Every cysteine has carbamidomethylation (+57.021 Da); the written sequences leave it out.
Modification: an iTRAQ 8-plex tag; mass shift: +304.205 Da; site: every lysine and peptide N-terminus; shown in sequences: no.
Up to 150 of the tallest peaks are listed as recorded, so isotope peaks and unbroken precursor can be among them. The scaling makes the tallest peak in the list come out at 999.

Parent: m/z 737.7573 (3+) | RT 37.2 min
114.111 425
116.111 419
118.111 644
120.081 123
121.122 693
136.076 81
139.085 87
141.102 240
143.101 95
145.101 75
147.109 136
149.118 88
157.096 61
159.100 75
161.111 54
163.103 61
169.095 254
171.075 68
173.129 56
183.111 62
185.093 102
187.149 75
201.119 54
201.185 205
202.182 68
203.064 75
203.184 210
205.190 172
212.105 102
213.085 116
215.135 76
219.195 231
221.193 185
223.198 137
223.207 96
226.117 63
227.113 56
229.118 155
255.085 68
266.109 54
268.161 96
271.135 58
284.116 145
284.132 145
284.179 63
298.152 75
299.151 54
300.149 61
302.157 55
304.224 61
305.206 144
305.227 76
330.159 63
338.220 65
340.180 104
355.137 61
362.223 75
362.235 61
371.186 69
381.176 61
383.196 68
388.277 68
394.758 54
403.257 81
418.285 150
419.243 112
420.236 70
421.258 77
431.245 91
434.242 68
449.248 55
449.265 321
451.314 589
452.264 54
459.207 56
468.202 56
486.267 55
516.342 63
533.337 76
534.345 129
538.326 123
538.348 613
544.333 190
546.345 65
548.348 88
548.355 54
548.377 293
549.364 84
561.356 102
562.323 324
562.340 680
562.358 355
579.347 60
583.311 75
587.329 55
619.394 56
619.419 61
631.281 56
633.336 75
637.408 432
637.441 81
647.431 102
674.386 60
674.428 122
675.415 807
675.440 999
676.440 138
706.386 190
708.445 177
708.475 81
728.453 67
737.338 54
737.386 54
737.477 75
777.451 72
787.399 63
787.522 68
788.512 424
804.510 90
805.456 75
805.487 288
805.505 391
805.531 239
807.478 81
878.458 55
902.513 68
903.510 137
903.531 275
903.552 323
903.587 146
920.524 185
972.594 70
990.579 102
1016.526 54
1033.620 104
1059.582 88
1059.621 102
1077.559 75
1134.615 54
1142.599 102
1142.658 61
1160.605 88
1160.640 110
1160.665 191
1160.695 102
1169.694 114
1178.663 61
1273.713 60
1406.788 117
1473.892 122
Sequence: GSLLIDSSTIDPAVSK
Confidence in the match: firm
Modified residues: only the fixed ones
Chemical formula: C83[13C]14H167N23[15N]2O32
Theoretical neutral mass: 2210.2619 Da
Intensity explained: 40%
Bond coverage: 14 of 15
Taxon: Felis catus
Neutral mass: 2210.250 Da
Order not shown by the fragments: S8-T9
What each peak is: 114.111: tag reporter, 116.111: tag reporter, 118.111: tag reporter, 121.122: tag reporter, 362.235: b1, 403.257: y5++, 449.265: b2, 451.314: y1, 452.264: y6-NH3++, 534.345: a3, 538.348: y2, 544.333: b3-H2O, 562.358: b3, 619.394: y3-H2O, 637.408: y3, 675.440: b4, 676.440: b4 13C, 708.445: y4, 788.512: b5, 805.505: y5, 902.513: y6-H2O, 903.510: y6-NH3, 903.552: b6, 920.524: y6, 990.579: b7, 1033.620: y7, 1059.582: b8-H2O, 1160.640: b9-H2O, 1178.663: b9, 1273.713: b10-H2O, 1406.788: b11

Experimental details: The biological material was derived from Felis catus. Experimental condition: time: 7 days post-infection. The sample was digested using trypsin. The instrument in this experiment was TripleTOF 5600.